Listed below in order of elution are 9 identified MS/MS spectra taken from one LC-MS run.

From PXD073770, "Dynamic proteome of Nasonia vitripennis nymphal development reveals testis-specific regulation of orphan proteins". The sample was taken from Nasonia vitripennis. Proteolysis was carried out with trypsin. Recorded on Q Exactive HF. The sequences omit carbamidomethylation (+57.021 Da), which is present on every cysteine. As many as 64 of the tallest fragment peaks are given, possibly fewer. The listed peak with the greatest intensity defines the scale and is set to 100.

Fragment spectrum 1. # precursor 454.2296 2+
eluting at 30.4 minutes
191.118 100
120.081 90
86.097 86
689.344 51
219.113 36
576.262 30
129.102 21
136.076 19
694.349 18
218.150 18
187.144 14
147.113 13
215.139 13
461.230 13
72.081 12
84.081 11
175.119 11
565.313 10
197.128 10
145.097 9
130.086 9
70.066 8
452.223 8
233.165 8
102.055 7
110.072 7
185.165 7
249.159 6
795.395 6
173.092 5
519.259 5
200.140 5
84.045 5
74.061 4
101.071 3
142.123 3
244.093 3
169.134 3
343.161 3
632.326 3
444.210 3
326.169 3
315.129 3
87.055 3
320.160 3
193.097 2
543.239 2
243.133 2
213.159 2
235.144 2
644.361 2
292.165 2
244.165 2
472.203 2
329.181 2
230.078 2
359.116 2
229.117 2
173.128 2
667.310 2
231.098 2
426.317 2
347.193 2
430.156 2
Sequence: AFLDNEAK (prob. 99%)
Mass error: -0.1 ppm
Order not fixed by the main ion series: A1-F2, D4-N5
Fragment assignments: immonium E-H2O at 84.045; immonium K-NH3 at 84.081; immonium L/I at 86.097; immonium N at 87.055; immonium E at 102.055; immonium F at 120.081; y1-H2O at 129.102; y1-NH3 at 130.086; y1 at 147.113; a2 at 191.118; y2-H2O at 200.140; y2 at 218.150; b2 at 219.113; int. LD at 229.117; int. DN at 230.078; int. NE at 244.093; int. NEA at 315.129; y3-H2O at 329.181; int. LDN at 343.161; y3 at 347.193; int. DNEA at 430.156; y4-NH3 at 444.210; int. LDNE at 472.203; y5 at 576.262; y6 at 689.344

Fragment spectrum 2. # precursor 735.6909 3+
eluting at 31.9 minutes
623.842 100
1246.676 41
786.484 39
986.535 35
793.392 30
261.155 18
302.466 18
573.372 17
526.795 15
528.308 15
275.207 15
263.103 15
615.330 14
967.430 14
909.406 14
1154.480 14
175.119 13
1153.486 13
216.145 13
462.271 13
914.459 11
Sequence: FDDNKAEFADEHNVANLKK (prob. 99%)
Mass error: +0.5 ppm
Order not fixed by the main ion series: F1-D2, N4-K5, A6-F8, A9-D10, N13-V14, A15-N16
Fragment assignments: b2 at 263.103; y2 at 275.207; y8 2+ at 462.271; y9 2+ at 526.795; y5 at 573.372; y7 at 786.484; y14 2+ at 793.392; b16 2+ at 909.406; y16 2+ at 914.459; b8 at 967.430; b10 at 1153.486; b10 13C at 1154.480

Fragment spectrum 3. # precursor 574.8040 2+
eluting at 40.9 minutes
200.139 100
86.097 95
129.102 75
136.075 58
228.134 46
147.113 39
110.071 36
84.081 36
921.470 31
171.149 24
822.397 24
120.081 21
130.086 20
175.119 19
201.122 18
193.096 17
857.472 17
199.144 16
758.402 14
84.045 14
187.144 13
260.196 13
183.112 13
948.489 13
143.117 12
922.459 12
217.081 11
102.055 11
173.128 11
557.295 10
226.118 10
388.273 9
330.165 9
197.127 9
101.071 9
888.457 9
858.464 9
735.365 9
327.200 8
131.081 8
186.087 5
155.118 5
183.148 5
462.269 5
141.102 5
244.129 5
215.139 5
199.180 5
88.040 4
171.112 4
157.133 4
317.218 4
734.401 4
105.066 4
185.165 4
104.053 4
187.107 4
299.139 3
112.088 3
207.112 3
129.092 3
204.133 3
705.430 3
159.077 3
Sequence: NIVSNVEM(ox)VK (prob. 90%)
Mass error: +2.4 ppm
Order not fixed by the main ion series: N1-I2, N5-V9
Fragment assignments: immonium E-H2O at 84.045; immonium K-NH3 at 84.081; immonium L/I at 86.097; immonium E at 102.055; immonium M at 104.053; y1-H2O at 129.102; y1-NH3 at 130.086; y1 at 147.113; a2 at 200.139; b2 at 228.134; b3 at 327.200; y6 at 735.365; y7-CH4SO at 758.402; y7 at 822.397; y8-CH4SO at 857.472; y8 at 921.470

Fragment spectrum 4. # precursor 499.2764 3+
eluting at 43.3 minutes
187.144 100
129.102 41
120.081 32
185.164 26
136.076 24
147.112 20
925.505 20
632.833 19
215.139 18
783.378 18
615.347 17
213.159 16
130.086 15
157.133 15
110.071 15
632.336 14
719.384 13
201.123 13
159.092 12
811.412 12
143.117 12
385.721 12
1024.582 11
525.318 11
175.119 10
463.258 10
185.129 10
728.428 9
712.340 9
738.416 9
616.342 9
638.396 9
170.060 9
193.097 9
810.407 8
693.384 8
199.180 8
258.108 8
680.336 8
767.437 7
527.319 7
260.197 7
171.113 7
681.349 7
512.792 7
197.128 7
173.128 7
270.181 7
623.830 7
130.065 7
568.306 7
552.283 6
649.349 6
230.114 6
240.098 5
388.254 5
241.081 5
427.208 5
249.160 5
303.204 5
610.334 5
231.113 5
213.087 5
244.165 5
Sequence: TLQEVGTELHQIK (prob. 99%)
Mass error: +2.1 ppm
Order not fixed by the main ion series: T1-L2, Q3-E4, G6-T7
Fragment assignments: immonium H at 110.071; y1-H2O at 129.102; y1-NH3 at 130.086; y1 at 147.112; a2 at 187.144; b2-H2O at 197.128; b2 at 215.139; y2 at 260.197; y3 at 388.254; y8 2+ at 463.258; y9 2+ at 512.792; y4 at 525.318; y10-H2O 2+ at 568.306; y11-H2O 2+ at 632.336; y11-NH3 2+ at 632.833; y5 at 638.396; y6 at 767.437; y8 at 925.505; y9 at 1024.582

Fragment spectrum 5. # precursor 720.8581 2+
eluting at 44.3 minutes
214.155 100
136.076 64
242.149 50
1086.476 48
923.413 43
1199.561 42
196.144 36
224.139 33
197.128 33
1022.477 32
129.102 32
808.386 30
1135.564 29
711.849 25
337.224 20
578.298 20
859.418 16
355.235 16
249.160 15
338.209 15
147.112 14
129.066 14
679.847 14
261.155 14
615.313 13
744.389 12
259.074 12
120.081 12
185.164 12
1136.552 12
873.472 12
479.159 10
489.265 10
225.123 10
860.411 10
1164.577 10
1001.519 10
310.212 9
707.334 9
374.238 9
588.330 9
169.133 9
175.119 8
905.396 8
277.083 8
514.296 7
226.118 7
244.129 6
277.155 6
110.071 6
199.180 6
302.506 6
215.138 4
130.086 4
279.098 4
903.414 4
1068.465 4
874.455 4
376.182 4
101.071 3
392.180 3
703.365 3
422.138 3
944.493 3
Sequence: QIIYDTEGM(ox)LNK (prob. 99%)
Mass error: +3.5 ppm
Order not fixed by the main ion series: Q1-I2, G8-M9
Fragment assignments: a1 at 101.071; y1-H2O at 129.102; y1-NH3 at 130.086; immonium Y at 136.076; y1 at 147.112; a2 at 214.155; b2-H2O at 224.139; b2-NH3 at 225.123; b2 at 242.149; y2-NH3 at 244.129; int. IY-CO at 249.160; y2 at 261.155; int. IY at 277.155; int. YD at 279.098; b3-H2O at 337.224; b3-NH3 at 338.209; b3 at 355.235; y3 at 374.238; int. IYD at 392.180; y5-CH4SO at 514.296; y5 at 578.298; b5-H2O at 615.313; y6 at 707.334; parent-H2O 2+ at 711.849; y7-CH4SO at 744.389; y7 at 808.386; y8-CH4SO at 859.418; b8-NH3 at 903.414; y8-H2O at 905.396; y8 at 923.413; y9-CH4SO at 1022.477; y9-H2O at 1068.465; y9 at 1086.476; y10-CH4SO at 1135.564; y10 at 1199.561
Another precursor seems to contribute: EM(ox)YGAGEVVLNDK (2+, m/z 720.84): b2 at 277.083; y3 at 376.182; y4 at 489.265; y5 at 588.330; y8 at 873.472; y10 at 1001.519

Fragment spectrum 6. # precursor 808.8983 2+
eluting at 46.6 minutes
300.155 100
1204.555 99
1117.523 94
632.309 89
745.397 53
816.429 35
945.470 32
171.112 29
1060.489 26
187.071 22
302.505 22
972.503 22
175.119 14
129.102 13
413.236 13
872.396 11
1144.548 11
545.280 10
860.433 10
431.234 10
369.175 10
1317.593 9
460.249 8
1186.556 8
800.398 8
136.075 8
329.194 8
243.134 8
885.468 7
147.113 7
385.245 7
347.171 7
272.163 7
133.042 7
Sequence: LGELSGDEAISNAANR (prob. 99%)
Mass error: +1.2 ppm
Order not fixed by the main ion series: L1-G2, A13-N15
Fragment assignments: b2 at 171.112; y1 at 175.119; int. GE at 187.071; int. EL at 243.134; a3 at 272.163; b3 at 300.155; a4 at 385.245; b4 at 413.236; y4 at 431.234; y5 at 545.280; y6 at 632.309; y7 at 745.397; y8 at 816.429; b9 at 872.396; y9 at 945.470; y10 at 1060.489; y11 at 1117.523; b12 at 1186.556; y12 at 1204.555

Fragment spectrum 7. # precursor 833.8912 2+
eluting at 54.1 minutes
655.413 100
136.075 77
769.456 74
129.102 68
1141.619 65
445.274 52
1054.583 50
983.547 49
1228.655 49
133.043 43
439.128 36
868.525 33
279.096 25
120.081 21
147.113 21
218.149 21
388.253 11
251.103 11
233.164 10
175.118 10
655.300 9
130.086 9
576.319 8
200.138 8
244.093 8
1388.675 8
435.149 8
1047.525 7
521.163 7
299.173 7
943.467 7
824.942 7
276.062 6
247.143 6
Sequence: YDCSSADVNPIGGIAK (prob. 99%)
Mass error: +0.6 ppm
Order not fixed by the main ion series: Y1-D2, P10-I11, G13-I14
Fragment assignments: y1-H2O at 129.102; y1-NH3 at 130.086; immonium C(cam) at 133.043; immonium Y at 136.075; y1 at 147.113; y2-H2O at 200.138; y2 at 218.149; a2 at 251.103; int. DC at 276.062; b2 at 279.096; int. GGIA at 299.173; y4 at 388.253; b3 at 439.128; y5 at 445.274; y7 at 655.413; y8 at 769.456; y9 at 868.525; y10 at 983.547; y11 at 1054.583; y12 at 1141.619; y13 at 1228.655; y14 at 1388.675

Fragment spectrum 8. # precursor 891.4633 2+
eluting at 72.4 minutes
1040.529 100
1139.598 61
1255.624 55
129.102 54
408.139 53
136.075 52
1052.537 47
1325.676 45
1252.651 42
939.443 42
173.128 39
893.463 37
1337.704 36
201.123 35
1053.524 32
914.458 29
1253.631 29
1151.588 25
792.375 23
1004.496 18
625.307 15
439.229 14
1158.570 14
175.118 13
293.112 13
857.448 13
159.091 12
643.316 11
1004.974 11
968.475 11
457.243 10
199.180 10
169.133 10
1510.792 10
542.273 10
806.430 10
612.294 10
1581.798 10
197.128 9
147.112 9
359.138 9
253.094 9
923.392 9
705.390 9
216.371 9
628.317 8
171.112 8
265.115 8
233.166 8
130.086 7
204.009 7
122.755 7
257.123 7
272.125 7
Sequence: TVAGGAWVFSTTTAASVR (prob. 99%)
Mass error: +0.7 ppm
Order not fixed by the main ion series: T1-V2, A3-A6, T12-V17
Fragment assignments: immonium W at 159.091; a2 at 173.128; y1 at 175.118; b2 at 201.123; int. AGGA at 257.123; b6-H2O at 439.229; b6 at 457.243; b7-H2O at 625.307; b7 at 643.316; y7 at 705.390; y8 at 806.430; y9 at 893.463; y10 at 1040.529; y11 at 1139.598; y12 at 1325.676; y16 at 1581.798

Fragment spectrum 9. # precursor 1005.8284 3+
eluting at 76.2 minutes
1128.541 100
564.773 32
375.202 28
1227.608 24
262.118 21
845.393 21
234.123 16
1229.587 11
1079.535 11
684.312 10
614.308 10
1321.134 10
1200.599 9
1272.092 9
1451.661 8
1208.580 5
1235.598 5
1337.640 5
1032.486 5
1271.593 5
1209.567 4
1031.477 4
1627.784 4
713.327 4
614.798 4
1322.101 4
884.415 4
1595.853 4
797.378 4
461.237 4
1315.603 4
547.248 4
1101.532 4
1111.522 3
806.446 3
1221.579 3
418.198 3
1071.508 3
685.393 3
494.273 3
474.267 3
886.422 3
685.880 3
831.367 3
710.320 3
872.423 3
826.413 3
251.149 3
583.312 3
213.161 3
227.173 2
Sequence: NFIVTNWADKEAENGVVPFSIHEQDR (prob. 90%)
Mass error: +3.7 ppm
Order not fixed by the main ion series: N1-F2, T5-G15, Q24-R26
Fragment assignments: int. IV at 213.161; a2 at 234.123; int. IH at 251.149; b2 at 262.118; b3 at 375.202; y3 at 418.198; b4 at 474.267; y4 at 547.248; y9 2+ at 564.773; y10 2+ at 614.308; y5 at 684.312; y6 at 797.378; b15 2+ at 845.393; y7 at 884.415; b16-NH3 2+ at 886.422; y8 at 1031.477; y8 13C at 1032.486; b20-NH3 2+ at 1101.532; y9-NH3 at 1111.522; y9 at 1128.541; y10 at 1227.608; y22 2+ at 1271.593; y22 2+ 13C at 1272.092; y23 2+ at 1321.134
Another precursor seems to contribute: AFIEVNEEGSEAAAVTAFR (2+, m/z 1005.99): b4 at 461.237; y4 at 494.273; y8 at 806.446; y12 at 1208.580